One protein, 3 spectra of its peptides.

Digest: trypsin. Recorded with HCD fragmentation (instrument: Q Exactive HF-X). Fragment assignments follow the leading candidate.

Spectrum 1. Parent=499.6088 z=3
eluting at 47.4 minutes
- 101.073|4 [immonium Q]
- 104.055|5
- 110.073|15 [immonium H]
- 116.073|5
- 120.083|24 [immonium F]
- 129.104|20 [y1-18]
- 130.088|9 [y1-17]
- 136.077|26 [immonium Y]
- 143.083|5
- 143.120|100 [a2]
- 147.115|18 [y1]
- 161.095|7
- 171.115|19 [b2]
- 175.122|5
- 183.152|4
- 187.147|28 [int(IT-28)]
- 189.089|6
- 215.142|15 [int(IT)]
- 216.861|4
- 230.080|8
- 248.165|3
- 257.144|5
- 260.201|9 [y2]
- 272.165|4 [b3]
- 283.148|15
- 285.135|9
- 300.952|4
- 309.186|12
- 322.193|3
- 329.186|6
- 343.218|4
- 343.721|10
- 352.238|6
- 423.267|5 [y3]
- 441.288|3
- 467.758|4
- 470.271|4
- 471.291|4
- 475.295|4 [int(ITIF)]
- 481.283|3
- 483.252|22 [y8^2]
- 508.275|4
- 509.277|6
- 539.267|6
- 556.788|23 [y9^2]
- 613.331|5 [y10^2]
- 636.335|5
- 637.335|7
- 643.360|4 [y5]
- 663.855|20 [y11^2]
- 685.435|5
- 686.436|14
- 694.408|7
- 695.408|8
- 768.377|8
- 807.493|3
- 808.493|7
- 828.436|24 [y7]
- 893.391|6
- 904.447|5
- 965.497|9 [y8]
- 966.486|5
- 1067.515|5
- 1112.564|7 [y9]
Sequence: GITIFHGQGYYLK, 0.99

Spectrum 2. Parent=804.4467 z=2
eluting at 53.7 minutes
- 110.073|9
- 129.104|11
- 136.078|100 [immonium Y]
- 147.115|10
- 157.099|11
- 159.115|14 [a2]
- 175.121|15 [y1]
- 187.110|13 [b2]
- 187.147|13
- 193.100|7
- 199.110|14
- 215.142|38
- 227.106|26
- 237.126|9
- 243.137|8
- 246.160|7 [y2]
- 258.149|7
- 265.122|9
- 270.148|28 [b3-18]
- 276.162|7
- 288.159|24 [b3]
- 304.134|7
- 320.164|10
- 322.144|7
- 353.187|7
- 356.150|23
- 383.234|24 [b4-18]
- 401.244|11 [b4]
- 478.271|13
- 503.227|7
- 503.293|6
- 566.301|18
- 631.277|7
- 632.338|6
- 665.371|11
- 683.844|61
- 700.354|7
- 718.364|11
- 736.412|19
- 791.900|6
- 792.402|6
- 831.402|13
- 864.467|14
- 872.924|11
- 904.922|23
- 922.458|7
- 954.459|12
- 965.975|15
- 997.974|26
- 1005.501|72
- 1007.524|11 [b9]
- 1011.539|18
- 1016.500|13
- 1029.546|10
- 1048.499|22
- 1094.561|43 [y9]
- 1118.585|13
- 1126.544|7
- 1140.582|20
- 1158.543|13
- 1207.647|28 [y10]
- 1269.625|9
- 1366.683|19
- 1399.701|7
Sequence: SVTIISDQYELIAR, 0.99
Looks chimeric with: EIPEEFQAVYLDR (2+), giving b2 243.137, y4 566.301, y5 665.371, y6 736.412, y7 864.467, y8 1011.539, y9 1140.582, y10 1269.625, y11 1366.683

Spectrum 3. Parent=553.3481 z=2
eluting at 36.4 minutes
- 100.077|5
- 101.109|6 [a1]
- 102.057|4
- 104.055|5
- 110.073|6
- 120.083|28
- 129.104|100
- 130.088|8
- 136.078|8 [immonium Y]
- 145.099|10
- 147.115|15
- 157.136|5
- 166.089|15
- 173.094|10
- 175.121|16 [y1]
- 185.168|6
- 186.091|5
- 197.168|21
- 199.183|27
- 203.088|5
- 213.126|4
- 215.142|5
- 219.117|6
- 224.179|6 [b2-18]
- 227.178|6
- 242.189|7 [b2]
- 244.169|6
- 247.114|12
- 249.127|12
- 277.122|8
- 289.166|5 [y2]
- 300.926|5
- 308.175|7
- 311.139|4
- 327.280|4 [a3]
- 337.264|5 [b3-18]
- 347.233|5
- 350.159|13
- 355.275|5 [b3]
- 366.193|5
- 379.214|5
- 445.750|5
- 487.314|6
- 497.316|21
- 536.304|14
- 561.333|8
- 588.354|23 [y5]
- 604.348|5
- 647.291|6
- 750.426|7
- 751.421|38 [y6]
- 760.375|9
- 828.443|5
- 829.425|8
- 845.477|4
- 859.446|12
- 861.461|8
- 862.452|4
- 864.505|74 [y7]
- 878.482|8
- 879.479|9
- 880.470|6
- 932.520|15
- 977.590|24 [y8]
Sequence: KILYTVVNR, 0.99

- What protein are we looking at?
  YitT family protein (RAK27_06710, A0AAW9K1I8, Carnobacterium maltaromaticum).

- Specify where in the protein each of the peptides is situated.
  SVTIISDQYELIAR (196-209), GITIFHGQGYYLK (218-230), KILYTVVNR (234-242).

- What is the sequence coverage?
  The peptides include 36 of the 281 residues of the protein (13%).